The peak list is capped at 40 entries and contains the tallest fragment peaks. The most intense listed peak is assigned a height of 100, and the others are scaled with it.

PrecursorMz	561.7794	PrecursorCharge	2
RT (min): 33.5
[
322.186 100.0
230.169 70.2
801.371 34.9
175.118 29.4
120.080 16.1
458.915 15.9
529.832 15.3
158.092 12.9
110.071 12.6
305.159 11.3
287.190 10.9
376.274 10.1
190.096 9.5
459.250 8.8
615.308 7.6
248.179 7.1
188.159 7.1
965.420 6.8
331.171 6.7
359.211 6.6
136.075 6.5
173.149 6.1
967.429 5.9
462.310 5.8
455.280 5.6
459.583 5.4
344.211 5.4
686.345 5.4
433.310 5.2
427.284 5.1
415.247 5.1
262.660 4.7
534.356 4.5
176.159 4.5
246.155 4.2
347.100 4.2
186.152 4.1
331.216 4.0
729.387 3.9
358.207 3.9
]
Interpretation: (tmt)-GPAC(cam)ADFR 0.99
Chemical formula: C45[13C]4H76N13[15N]O14S | Explained intensity: 63% | Cleavages seen: 6 of 7 | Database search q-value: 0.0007
Fragment assignments: 175.118: y1; 322.186: y2; 287.190: b1; 455.280: b3; 615.308: b4; 686.345: b5; 801.371: b6; 158.092: y1-17; 305.159: y2-17; 427.284: a3; 347.100: internal C(cam)AD; 120.080: Imm-F; 230.169: tag ion

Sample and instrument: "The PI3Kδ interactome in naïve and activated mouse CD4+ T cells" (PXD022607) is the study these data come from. The sample material stems from Mus musculus. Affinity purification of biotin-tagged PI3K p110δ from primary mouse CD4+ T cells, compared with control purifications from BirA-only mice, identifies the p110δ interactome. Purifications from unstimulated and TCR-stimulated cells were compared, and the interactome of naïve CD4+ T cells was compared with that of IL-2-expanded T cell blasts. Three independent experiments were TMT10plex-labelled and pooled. Sample details: material: CD4+ T cell blasts; extract: streptavidin affinity purification; mixed: p110δ-AviTag vs control pull-down, unstimulated vs TCR-stimulated. Peptides were produced with trypsin as the protease. Instrument used: Q Exactive Plus. Fragmentation used: HCD.